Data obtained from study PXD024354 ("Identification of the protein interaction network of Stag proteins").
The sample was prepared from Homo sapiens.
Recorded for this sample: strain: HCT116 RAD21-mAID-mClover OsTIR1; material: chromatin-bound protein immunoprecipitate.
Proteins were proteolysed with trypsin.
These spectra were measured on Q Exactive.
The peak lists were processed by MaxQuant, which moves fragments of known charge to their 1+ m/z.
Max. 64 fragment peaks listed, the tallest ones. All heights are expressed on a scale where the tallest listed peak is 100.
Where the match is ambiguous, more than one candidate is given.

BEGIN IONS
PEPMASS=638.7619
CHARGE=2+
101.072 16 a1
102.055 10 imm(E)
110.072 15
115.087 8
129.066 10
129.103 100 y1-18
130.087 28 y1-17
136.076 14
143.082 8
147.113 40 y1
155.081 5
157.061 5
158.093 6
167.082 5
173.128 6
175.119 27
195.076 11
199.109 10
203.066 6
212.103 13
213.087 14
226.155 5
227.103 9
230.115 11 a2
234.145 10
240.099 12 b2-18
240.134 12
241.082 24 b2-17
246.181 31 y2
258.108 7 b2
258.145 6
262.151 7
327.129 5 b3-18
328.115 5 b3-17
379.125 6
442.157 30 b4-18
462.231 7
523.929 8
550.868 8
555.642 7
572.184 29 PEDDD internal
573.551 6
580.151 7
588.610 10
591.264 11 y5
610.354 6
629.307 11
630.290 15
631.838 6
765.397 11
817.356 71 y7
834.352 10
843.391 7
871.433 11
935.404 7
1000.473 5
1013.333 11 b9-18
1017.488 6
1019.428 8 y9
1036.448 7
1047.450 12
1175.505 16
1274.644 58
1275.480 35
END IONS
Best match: QESDPEDDDVK (0.99)
Modified residues: none; Chemical formula: C50H77N13O26; Theoretical neutral mass: 1275.5103 Da; Explained intensity: 48%; Cleavages seen: 5 of 10; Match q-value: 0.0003; From protein: Pinin (PNN, Q9H307); Protein positions: 98-108; Species: Homo sapiens; Measured neutral mass: 1275.509 Da; Order taken from the database: Q1-E2, S3-D4, P5-E6